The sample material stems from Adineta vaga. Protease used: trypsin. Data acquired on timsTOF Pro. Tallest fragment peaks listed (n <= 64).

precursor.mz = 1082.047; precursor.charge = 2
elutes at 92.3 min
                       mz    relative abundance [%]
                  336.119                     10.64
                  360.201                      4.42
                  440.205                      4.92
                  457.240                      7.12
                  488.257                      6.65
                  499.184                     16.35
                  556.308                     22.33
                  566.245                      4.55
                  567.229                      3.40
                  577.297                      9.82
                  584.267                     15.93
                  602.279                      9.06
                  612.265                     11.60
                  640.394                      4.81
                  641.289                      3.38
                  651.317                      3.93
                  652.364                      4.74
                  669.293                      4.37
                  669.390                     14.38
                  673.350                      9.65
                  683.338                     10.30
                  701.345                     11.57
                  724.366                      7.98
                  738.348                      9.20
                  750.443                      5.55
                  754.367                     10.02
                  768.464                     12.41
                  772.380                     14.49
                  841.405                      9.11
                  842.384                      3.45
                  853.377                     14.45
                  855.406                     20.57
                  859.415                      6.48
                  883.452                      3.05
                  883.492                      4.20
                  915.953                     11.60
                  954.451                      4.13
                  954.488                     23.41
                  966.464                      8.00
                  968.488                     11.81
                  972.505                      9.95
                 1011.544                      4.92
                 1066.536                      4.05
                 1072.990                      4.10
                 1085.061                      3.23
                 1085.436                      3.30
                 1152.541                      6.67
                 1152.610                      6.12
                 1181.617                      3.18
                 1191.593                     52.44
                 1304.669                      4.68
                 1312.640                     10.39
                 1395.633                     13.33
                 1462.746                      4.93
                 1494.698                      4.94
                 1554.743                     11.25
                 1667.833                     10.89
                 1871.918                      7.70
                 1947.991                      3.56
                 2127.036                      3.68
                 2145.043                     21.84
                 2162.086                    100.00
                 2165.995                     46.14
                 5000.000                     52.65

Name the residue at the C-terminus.
It is arginine (R).

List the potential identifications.
TNIQVLVDQWIDSYQANR (high)

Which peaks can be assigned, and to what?
ion	m/z
y3	360.20
b4	457.24
y4	488.26
b5	556.31
y5	651.32
b6-NH3	652.36
b6	669.39
y6	738.35
b7-H2O	750.44
b7	768.46
y7	853.38
b8	883.49
y8	966.46
b9	1011.54
y9	1152.54
y11	1395.63
y12	1494.70
y16	1947.99

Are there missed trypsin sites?
Count: 0.